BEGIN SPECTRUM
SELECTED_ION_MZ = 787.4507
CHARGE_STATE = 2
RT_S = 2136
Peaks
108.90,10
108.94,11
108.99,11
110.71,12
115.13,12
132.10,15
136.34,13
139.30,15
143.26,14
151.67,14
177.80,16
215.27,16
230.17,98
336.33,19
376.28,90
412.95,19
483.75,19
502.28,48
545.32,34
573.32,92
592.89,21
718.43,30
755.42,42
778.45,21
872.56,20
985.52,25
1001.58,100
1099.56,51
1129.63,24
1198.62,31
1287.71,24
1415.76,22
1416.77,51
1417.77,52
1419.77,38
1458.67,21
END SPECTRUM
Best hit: (+229.16)-GSAGAPSVENVK(+229.16), probability 0.99
Modifications: a TMT 6/10/11-plex tag on the N-terminus and a TMT 6/10/11-plex tag on K12
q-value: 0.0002
Protein match: protein-serine/threonine phosphatase (RAB21, A0ABI7ZDG1)
Location: 221-232
Measured neutral mass: 1572.887 Da
Stretches of unproven order: S2-A3, P6-V8
Peak identities:
230.17: cleaved tag
376.28: y1
502.28: b4
545.32: a5
573.32: b5
718.43: y4
778.45: parent-H2O(2+)
985.52: b9
1001.58: y7
1099.56: b10
1129.63: y9
1198.62: b11
1287.71: y11

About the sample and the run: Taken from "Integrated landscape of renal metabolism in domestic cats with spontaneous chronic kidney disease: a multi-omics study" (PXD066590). In terms of species, the sample is from Felis catus. Conditions of this sample: material: kidney cortex. The peptides come from proteins digested with trypsin. Measured on Orbitrap Fusion Lumos.